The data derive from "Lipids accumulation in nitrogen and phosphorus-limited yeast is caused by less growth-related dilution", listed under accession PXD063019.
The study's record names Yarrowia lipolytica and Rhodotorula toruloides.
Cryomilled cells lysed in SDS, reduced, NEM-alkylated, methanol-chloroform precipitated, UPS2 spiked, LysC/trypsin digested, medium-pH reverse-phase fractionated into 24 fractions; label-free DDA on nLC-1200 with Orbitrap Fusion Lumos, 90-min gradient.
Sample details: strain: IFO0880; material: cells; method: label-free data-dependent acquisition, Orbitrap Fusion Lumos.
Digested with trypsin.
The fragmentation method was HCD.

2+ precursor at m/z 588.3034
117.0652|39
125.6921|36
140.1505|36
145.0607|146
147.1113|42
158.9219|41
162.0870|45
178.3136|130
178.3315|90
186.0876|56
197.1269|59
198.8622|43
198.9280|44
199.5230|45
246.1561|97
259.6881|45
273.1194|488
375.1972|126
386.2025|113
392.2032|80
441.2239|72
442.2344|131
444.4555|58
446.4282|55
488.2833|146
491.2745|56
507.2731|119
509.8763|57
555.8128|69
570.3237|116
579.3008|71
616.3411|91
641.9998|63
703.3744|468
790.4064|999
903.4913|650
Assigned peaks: 246.1561 -> y2 | 375.1972 -> y3 | 488.2833 -> y4 | 616.3411 -> y5 | 703.3744 -> y6 | 790.4064 -> y7 | 903.4913 -> y8 | 145.0607 -> b2 | 273.1194 -> b3 | 386.2025 -> b4 | 507.2731 -> y9-18^2 | 117.0652 -> a2 | 579.3008 -> precursor-18^2 | 186.0876 -> int(GQ)
Call: SGQLSSQIEAR (confidence 0.99)
PTMs: none; Elemental formula: C47H82N16O19; Precursor mass error: -1.7 ppm; Explained intensity: 72%; Cleavages seen: 8 of 10; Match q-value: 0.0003; Precursor neutral mass: 1174.592 Da; Residues the ladder does not order: S1-G2, A10-R11